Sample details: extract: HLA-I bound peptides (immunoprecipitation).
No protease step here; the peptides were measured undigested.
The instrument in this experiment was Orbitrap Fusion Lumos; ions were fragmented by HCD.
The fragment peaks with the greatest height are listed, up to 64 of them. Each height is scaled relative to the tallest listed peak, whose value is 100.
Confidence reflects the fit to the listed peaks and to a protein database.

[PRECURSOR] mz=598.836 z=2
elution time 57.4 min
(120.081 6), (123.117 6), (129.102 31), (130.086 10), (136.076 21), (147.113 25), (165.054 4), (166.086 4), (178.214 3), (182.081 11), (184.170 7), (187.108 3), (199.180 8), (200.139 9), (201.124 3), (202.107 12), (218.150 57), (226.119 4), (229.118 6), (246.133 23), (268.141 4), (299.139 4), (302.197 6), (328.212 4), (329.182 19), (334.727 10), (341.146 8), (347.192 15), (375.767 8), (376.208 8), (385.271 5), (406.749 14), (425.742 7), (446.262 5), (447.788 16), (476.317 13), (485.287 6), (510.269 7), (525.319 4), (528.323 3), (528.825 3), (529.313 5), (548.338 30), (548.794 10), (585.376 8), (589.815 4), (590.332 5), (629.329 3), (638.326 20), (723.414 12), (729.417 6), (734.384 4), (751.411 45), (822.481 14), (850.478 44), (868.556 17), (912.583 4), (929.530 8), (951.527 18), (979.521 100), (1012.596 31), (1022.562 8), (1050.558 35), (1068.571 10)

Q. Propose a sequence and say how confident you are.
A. [Gln->pyro-Glu]-QRLEQLVEAK (prob. 99%)

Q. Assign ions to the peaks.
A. {"129.10": "y1-H2O+", "130.09": "y1-NH3+", "147.11": "y1+", "200.14": "y2-H2O+", "201.12": "y2-NH3+", "218.15": "y2+", "229.12": "internal-VE", "268.14": "b2+", "329.18": "y3-H2O+", "347.19": "y3+", "376.21": "b6++", "425.74": "b7++", "446.26": "y4+", "510.27": "b4+", "638.33": "b5+", "723.41": "a6+", "734.38": "b6-NH3+", "751.41": "b6+", "822.48": "a7+", "850.48": "b7+", "929.53": "y8+", "951.53": "a8+", "979.52": "b8+", "1022.56": "a9+", "1050.56": "b9+"}